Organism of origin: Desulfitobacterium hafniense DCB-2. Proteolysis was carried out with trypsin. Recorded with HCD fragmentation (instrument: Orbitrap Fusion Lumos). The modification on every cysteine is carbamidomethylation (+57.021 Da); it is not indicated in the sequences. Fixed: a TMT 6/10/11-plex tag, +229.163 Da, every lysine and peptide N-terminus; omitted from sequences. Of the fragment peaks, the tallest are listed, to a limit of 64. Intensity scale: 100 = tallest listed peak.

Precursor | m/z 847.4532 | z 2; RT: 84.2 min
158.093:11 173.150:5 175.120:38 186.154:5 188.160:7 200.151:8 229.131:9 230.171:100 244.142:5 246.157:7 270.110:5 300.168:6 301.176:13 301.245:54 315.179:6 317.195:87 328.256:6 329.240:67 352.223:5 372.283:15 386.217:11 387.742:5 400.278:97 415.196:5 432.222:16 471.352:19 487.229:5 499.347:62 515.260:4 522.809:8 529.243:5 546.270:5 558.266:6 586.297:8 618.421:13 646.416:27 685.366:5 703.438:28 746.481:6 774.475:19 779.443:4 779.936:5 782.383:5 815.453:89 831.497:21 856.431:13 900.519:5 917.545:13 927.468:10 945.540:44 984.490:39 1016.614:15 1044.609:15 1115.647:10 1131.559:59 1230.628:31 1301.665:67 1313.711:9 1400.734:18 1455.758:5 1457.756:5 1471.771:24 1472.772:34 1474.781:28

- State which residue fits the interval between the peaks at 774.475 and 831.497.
  The spacing comes out at 57.022. That corresponds to glycine (G), residue mass 57.021.

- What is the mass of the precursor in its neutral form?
  Result 1692.892 Da; calc: (m/z − 1.00728) × 2.

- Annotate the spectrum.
  y1 +R at 175.120, y2 +A at 246.157, y3 +A at 317.195, y4 +D at 432.222, b1 +V at 329.240, b2 +A at 400.278, b3 +V at 499.347, b4 +F at 646.416, b5 +G at 703.438, b6 +A at 774.475, b7 +G at 831.497, b8 +N at 945.540, b9 +V at 1044.609, b10 +A at 1115.647, y1-NH3 at 158.093, y2-NH3 at 229.131, y3-NH3 at 300.168, y4-NH3 at 415.196, y5-CH4SO at 515.260, y6-CH4SO at 586.297, y7-CH4SO at 685.366, y9-CH4SO at 856.431, y10-CH4SO at 927.468, y10-H2O^2 at 487.229, y11-CH4SO at 984.490, y12-CH4SO at 1131.559, y13-CH4SO at 1230.628, y14-CH4SO at 1301.665, b12-CH4SO at 1313.711, a1 at 301.245, a2 at 372.283, a3 at 471.352, a4 at 618.421, a6 at 746.481, a8 at 917.545, a9 at 1016.614, parent-CH4SO^2 at 815.453, whole tag at 230.171

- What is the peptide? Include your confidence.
  VAVFGAGNVAM[Oxidation]DAAR - high

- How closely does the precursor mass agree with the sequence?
  By calculation the m/z is 847.4483, which means an error of +5.8 ppm.

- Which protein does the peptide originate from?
  Glutamate synthase (NADPH), homotetrameric (Dhaf_3501, B8FQ58), residues 282 to 296.